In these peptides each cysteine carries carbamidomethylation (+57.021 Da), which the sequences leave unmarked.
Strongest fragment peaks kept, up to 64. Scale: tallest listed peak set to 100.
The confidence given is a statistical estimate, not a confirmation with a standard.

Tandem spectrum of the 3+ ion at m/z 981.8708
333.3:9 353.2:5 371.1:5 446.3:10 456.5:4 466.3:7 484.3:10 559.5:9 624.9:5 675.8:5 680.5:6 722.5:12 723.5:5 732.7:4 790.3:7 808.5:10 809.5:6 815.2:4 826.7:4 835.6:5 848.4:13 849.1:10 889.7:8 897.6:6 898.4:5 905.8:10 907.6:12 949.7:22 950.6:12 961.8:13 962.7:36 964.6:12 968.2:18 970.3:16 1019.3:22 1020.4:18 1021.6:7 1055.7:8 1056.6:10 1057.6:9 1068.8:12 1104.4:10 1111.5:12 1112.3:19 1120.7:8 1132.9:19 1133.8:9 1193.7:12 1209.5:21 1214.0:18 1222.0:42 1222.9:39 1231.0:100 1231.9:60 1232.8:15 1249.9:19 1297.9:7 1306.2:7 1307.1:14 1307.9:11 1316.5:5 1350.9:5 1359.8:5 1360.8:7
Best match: unknown
Neutral mass: 2942.591 Da

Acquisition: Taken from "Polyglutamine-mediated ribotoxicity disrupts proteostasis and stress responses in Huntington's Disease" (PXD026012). Species listed for the study: Homo sapiens and Mus musculus. The study asks how polyglutamine-expanded huntingtin disrupts translation, leading to ribosome pausing, collisions and eIF5A depletion in Huntington's disease models. Proteomics was done on isolated polysomes, including RNase-digested polysomes, and on detergent-resistant aggregate fractions from HD mouse brain and cultured cells. Experimental condition: method: CID, ion trap MS/MS peak list (MaxQuant). Protein digestion was performed with trypsin. MS2 resolution: low (0.5 m/z tolerance).